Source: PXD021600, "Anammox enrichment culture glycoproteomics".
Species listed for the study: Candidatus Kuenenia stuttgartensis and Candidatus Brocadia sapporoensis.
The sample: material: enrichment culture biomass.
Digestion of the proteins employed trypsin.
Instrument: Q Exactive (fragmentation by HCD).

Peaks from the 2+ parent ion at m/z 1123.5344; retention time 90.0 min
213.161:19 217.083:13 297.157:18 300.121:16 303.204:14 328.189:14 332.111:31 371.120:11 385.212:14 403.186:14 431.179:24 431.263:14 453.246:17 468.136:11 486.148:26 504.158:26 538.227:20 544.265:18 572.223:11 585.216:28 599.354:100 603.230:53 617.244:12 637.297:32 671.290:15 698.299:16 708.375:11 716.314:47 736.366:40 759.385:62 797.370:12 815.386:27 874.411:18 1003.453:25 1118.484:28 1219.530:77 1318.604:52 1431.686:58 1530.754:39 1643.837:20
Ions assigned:
mz,ion
303.20,y3
431.26,y4
599.35,y6
759.39,y8
874.41,y9
1003.45,y10
1118.48,y11
1219.53,y12
1318.60,y13
1431.69,y14
1530.75,y15
1643.84,y16
504.16,b5
603.23,b6
716.31,b7
815.39,b8
371.12,b4-18
486.15,b5-18
585.22,b6-18
698.30,b7-18
797.37,b8-18
213.16,internal VI
217.08,internal SE
297.16,internal PAQ
328.19,internal DVI
332.11,internal DSE
431.18,internal SEDV
453.25,internal PAQGV
Match: GDSEDVIVLVTDEDGCPAQGVK (confidence 99%)
PTMs: none
Elemental formula: C93H152N24O38S
Error: +5.4 ppm
Bond coverage: 13 of 21
Measured neutral mass: 2245.054 Da
Order taken from the database: G1-D5, G15-C16, P17-A18, G20-K22